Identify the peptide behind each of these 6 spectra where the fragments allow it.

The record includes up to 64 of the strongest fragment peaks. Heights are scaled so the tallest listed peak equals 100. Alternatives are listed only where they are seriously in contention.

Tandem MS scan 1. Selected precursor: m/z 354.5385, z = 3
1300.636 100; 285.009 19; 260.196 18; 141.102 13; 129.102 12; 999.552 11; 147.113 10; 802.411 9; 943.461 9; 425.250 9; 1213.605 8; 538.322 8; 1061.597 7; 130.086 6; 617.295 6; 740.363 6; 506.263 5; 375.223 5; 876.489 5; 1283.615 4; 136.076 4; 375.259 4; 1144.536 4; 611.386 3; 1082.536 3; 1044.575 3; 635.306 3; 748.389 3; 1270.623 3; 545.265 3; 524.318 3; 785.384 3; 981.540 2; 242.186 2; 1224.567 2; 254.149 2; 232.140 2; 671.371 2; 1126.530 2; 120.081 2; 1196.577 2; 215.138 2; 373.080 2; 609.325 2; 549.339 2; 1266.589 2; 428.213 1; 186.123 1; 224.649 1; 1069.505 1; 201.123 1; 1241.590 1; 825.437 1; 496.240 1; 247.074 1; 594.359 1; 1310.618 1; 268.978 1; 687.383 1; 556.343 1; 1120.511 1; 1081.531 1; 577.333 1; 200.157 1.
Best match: (+57.02)-KKLEMDLK, 55%; or K(+57.02)KLEMDLK, 20%
The fragments leave the site open.
Annotation (first sequence):
1300.636 100 = none; 285.009 19 = none; 260.196 18 = y2; 141.102 13 = none; 129.102 12 = y1-18; 999.552 11 = none; 147.113 10 = y1; 802.411 9 = b6; 943.461 9 = none; 425.250 9 = none; 1213.605 8 = none; 538.322 8 = none; 1061.597 7 = precursor; 130.086 6 = y1-17; 617.295 6 = y5-18; 740.363 6 = none; 506.263 5 = y4; 375.223 5 = y3; 876.489 5 = y7; 1283.615 4 = none; 136.076 4 = none; 375.259 4 = none; 1144.536 4 = none; 611.386 3 = none; 1082.536 3 = none; 1044.575 3 = none; 635.306 3 = y5; 748.389 3 = y6; 1270.623 3 = none; 545.265 3 = none; 524.318 3 = none; 785.384 3 = b6-17; 981.540 2 = none; 242.186 2 = y2-18; 1224.567 2 = none; 254.149 2 = none; 232.140 2 = none; 671.371 2 = none; 1126.530 2 = none; 120.081 2 = none; 1196.577 2 = none; 215.138 2 = none; 373.080 2 = none; 609.325 2 = none; 549.339 2 = none; 1266.589 2 = none; 428.213 1 = none; 186.123 1 = b1; 224.649 1 = none; 1069.505 1 = none; 201.123 1 = none; 1241.590 1 = none; 825.437 1 = none; 496.240 1 = none; 247.074 1 = none; 594.359 1 = none; 1310.618 1 = none; 268.978 1 = none; 687.383 1 = b5; 556.343 1 = b4; 1120.511 1 = none; 1081.531 1 = none; 577.333 1 = none; 200.157 1 = none.

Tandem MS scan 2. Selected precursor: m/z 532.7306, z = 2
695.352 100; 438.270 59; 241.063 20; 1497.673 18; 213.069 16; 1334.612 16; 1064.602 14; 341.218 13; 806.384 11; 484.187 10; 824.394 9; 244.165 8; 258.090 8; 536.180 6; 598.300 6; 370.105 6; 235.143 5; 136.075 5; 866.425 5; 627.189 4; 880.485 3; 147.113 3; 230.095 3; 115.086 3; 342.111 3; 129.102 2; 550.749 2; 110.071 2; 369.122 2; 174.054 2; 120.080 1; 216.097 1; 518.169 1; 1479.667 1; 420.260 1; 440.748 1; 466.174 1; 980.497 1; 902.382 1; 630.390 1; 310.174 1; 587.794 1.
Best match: C(+39.99)PEPC(+57.02)PPPK, 75%
Annotation:
695.352 100 = y6; 438.270 59 = y4; 241.063 20 = b2; 1497.673 18 = none; 213.069 16 = a2; 1334.612 16 = none; 1064.602 14 = none; 341.218 13 = y3; 806.384 11 = y7-18; 484.187 10 = internal PEPC(+57.02); 824.394 9 = y7; 244.165 8 = y2; 258.090 8 = internal PC(+57.02); 536.180 6 = none; 598.300 6 = y5; 370.105 6 = b3; 235.143 5 = none; 136.075 5 = none; 866.425 5 = none; 627.189 4 = b5; 880.485 3 = none; 147.113 3 = y1; 230.095 3 = internal PC(+57.02)-28; 115.086 3 = none; 342.111 3 = a3; 129.102 2 = y1-18; 550.749 2 = none; 110.071 2 = none; 369.122 2 = none; 174.054 2 = none; 120.080 1 = none; 216.097 1 = none; 518.169 1 = none; 1479.667 1 = none; 420.260 1 = y4-18; 440.748 1 = none; 466.174 1 = none; 980.497 1 = none; 902.382 1 = none; 630.390 1 = none; 310.174 1 = none; 587.794 1 = none.

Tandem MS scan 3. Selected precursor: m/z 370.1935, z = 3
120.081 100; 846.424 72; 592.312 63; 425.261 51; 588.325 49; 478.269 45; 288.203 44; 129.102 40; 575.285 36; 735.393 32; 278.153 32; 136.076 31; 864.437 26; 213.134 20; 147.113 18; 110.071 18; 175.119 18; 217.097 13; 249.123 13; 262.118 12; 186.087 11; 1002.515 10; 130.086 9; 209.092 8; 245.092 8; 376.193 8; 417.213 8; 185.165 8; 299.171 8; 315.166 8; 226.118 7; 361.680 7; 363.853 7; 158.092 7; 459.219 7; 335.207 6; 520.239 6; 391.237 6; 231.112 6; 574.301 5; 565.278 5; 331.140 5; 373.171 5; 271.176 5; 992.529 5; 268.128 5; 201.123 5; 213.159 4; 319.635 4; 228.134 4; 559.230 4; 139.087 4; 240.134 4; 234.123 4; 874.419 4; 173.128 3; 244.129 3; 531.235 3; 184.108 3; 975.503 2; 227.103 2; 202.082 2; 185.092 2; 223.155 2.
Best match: DKEFYHLR isolated at M+1, 99%
Organism: Mus musculus
Annotation:
120.081 100 = imm(F); 846.424 72 = y6-18; 592.312 63 = none; 425.261 51 = y3; 588.325 49 = y4; 478.269 45 = none; 288.203 44 = y2; 129.102 40 = none; 575.285 36 = none; 735.393 32 = y5; 278.153 32 = none; 136.076 31 = imm(Y); 864.437 26 = y6; 213.134 20 = y3^2; 147.113 18 = none; 110.071 18 = imm(H); 175.119 18 = y1; 217.097 13 = none; 249.123 13 = none; 262.118 12 = none; 186.087 11 = none; 1002.515 10 = none; 130.086 9 = none; 209.092 8 = none; 245.092 8 = none; 376.193 8 = none; 417.213 8 = none; 185.165 8 = none; 299.171 8 = none; 315.166 8 = none; 226.118 7 = b2-18; 361.680 7 = none; 363.853 7 = precursor-18^3; 158.092 7 = y1-17; 459.219 7 = none; 335.207 6 = none; 520.239 6 = b4; 391.237 6 = none; 231.112 6 = none; 574.301 5 = none; 565.278 5 = none; 331.140 5 = none; 373.171 5 = b3; 271.176 5 = y2-17; 992.529 5 = y7; 268.128 5 = none; 201.123 5 = none; 213.159 4 = none; 319.635 4 = none; 228.134 4 = none; 559.230 4 = none; 139.087 4 = none; 240.134 4 = none; 234.123 4 = none; 874.419 4 = none; 173.128 3 = none; 244.129 3 = b2; 531.235 3 = none; 184.108 3 = none; 975.503 2 = y7-17; 227.103 2 = b2-17; 202.082 2 = none; 185.092 2 = none; 223.155 2 = none.

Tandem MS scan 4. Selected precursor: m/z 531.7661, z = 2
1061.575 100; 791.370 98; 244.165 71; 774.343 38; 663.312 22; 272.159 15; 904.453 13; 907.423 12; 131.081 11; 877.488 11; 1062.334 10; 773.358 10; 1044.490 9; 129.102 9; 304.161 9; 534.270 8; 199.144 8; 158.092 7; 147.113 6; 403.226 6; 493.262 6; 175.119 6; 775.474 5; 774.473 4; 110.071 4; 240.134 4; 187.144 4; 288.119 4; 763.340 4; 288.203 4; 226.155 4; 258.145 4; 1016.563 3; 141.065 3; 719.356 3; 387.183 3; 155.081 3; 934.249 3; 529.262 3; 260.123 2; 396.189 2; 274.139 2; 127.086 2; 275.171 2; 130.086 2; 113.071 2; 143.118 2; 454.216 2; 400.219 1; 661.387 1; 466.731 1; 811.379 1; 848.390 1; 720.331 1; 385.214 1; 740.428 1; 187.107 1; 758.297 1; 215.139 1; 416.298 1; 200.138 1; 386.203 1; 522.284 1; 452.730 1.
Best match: (+57.02)-TIQEMQQK, 80%
Annotation:
1061.575 100 = none; 791.370 98 = y6; 244.165 71 = a2; 774.343 38 = y6-17; 663.312 22 = y5; 272.159 15 = b2; 904.453 13 = y7; 907.423 12 = none; 131.081 11 = a1; 877.488 11 = none; 1062.334 10 = none; 773.358 10 = y6-18; 1044.490 9 = none; 129.102 9 = y1-18; 304.161 9 = none; 534.270 8 = y4; 199.144 8 = none; 158.092 7 = none; 147.113 6 = y1; 403.226 6 = y3; 493.262 6 = none; 175.119 6 = none; 775.474 5 = none; 774.473 4 = none; 110.071 4 = none; 240.134 4 = none; 187.144 4 = none; 288.119 4 = none; 763.340 4 = none; 288.203 4 = none; 226.155 4 = none; 258.145 4 = y2-17; 1016.563 3 = none; 141.065 3 = none; 719.356 3 = none; 387.183 3 = y6-18^2; 155.081 3 = none; 934.249 3 = none; 529.262 3 = b4; 260.123 2 = none; 396.189 2 = y6^2; 274.139 2 = none; 127.086 2 = none; 275.171 2 = y2; 130.086 2 = y1-17; 113.071 2 = none; 143.118 2 = none; 454.216 2 = none; 400.219 1 = b3; 661.387 1 = none; 466.731 1 = none; 811.379 1 = none; 848.390 1 = none; 720.331 1 = none; 385.214 1 = none; 740.428 1 = none; 187.107 1 = none; 758.297 1 = none; 215.139 1 = none; 416.298 1 = none; 200.138 1 = none; 386.203 1 = y3-17; 522.284 1 = none; 452.730 1 = y7^2.

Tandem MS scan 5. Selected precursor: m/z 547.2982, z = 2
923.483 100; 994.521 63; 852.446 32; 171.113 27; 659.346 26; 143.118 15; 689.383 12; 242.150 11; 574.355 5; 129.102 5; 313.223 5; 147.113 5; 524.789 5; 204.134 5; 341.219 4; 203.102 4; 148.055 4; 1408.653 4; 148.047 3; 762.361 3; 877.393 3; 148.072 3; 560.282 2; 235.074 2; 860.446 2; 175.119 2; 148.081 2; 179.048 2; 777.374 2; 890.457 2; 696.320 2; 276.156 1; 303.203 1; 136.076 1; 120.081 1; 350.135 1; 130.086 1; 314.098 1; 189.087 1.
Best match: VAAYDK(+57.02)LEK, 70%
Annotation:
923.483 100 = y7; 994.521 63 = y8; 852.446 32 = y6; 171.113 27 = b2; 659.346 26 = none; 143.118 15 = a2; 689.383 12 = y5; 242.150 11 = b3; 574.355 5 = y4; 129.102 5 = y1-18; 313.223 5 = none; 147.113 5 = y1; 524.789 5 = none; 204.134 5 = none; 341.219 4 = none; 203.102 4 = none; 148.055 4 = none; 1408.653 4 = none; 148.047 3 = none; 762.361 3 = none; 877.393 3 = none; 148.072 3 = none; 560.282 2 = none; 235.074 2 = none; 860.446 2 = none; 175.119 2 = none; 148.081 2 = none; 179.048 2 = none; 777.374 2 = none; 890.457 2 = none; 696.320 2 = none; 276.156 1 = y2; 303.203 1 = none; 136.076 1 = imm(Y); 120.081 1 = none; 350.135 1 = internal AYD; 130.086 1 = y1-17; 314.098 1 = none; 189.087 1 = none.

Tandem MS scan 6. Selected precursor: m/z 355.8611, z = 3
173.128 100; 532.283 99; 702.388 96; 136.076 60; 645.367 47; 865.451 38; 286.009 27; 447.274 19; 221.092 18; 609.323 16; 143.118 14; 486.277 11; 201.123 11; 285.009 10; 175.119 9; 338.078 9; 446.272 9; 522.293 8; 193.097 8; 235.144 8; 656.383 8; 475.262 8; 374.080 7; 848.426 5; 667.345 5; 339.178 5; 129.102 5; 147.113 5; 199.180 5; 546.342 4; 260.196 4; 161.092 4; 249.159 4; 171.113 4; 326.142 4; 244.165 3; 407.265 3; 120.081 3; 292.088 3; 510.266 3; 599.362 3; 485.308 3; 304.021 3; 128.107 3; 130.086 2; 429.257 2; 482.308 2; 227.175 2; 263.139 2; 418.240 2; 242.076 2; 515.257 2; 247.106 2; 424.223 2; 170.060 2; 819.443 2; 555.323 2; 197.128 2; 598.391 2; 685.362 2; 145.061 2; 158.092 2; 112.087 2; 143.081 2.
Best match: SLYGLGGS(+27.99)KR, 85%; or SLYGLGGSK(+27.99)R, 5%
The fragments leave the site open.
Annotation (first sequence):
173.128 100 = a2; 532.283 99 = y5; 702.388 96 = y7; 136.076 60 = imm(Y); 645.367 47 = y6; 865.451 38 = y8; 286.009 27 = none; 447.274 19 = none; 221.092 18 = internal YG; 609.323 16 = none; 143.118 14 = internal GL-28; 486.277 11 = none; 201.123 11 = b2; 285.009 10 = none; 175.119 9 = y1; 338.078 9 = none; 446.272 9 = none; 522.293 8 = none; 193.097 8 = internal YG-28; 235.144 8 = none; 656.383 8 = none; 475.262 8 = y4; 374.080 7 = none; 848.426 5 = y8-17; 667.345 5 = none; 339.178 5 = none; 129.102 5 = none; 147.113 5 = none; 199.180 5 = none; 546.342 4 = none; 260.196 4 = none; 161.092 4 = none; 249.159 4 = none; 171.113 4 = internal GL; 326.142 4 = none; 244.165 3 = none; 407.265 3 = none; 120.081 3 = none; 292.088 3 = none; 510.266 3 = none; 599.362 3 = none; 485.308 3 = none; 304.021 3 = none; 128.107 3 = none; 130.086 2 = none; 429.257 2 = none; 482.308 2 = none; 227.175 2 = none; 263.139 2 = none; 418.240 2 = y3; 242.076 2 = none; 515.257 2 = y5-17; 247.106 2 = none; 424.223 2 = y8-18^2; 170.060 2 = none; 819.443 2 = none; 555.323 2 = none; 197.128 2 = none; 598.391 2 = none; 685.362 2 = y7-17; 145.061 2 = none; 158.092 2 = y1-17; 112.087 2 = imm(R-17); 143.081 2 = none.

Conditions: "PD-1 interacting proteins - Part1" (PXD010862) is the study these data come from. Organism of origin: Mus musculus. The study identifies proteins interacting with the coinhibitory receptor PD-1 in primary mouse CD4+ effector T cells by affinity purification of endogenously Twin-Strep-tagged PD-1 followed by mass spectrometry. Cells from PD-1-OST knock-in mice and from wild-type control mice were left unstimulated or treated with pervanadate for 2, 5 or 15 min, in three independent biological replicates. The protease here was trypsin. Instrument: Orbitrap Fusion Lumos. The peak lists were processed by MaxQuant, which moves fragments of known charge to their 1+ m/z.